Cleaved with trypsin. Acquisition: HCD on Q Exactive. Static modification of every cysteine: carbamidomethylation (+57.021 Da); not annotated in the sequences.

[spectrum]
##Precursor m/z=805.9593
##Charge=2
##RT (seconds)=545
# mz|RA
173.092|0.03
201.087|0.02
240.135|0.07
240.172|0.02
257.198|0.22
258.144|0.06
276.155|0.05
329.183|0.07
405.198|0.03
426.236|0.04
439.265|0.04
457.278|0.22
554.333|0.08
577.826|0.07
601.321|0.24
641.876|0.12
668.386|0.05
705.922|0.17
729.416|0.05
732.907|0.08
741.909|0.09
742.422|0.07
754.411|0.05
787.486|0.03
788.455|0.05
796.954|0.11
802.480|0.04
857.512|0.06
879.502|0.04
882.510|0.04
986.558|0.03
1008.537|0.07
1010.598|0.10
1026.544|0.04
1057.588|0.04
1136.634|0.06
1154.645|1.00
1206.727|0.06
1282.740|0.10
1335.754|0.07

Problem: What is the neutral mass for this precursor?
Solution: From (m/z − 1.00728) × 2 we get 1609.904 Da.

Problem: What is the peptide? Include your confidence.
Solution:
1. AEKKPAEKKPVEEK (99%)

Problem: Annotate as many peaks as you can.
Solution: 173.092 -> a2 | 201.087 -> b2 | 257.198 -> int KK | 258.144 -> y2-H2O | 276.155 -> y2 | 329.183 -> b3 | 405.198 -> y3 | 426.236 -> int KPAE | 439.265 -> b4-H2O | 457.278 -> b4 | 554.333 -> b5 | 577.826 -> y10++ | 601.321 -> y5 | 641.876 -> y11++ | 668.386 -> b12++ | 705.922 -> y12++ | 729.416 -> y6 | 732.907 -> b13++ | 754.411 -> b7 | 796.954 -> parent-H2O++ | 857.512 -> y7 | 882.510 -> b8 | 986.558 -> y8 | 1010.598 -> b9 | 1057.588 -> y9 | 1136.634 -> y10-H2O | 1154.645 -> y10 | 1206.727 -> b11 | 1282.740 -> y11 | 1335.754 -> b12

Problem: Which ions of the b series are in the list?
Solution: b2, b3, b4, b5, b7, b8, b9, b11, b12 and b13.

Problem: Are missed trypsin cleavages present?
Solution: 2 found, after K3 and K8.

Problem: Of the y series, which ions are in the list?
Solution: y2, y3, y5, y6, y7, y8, y9, y10, y11 and y12.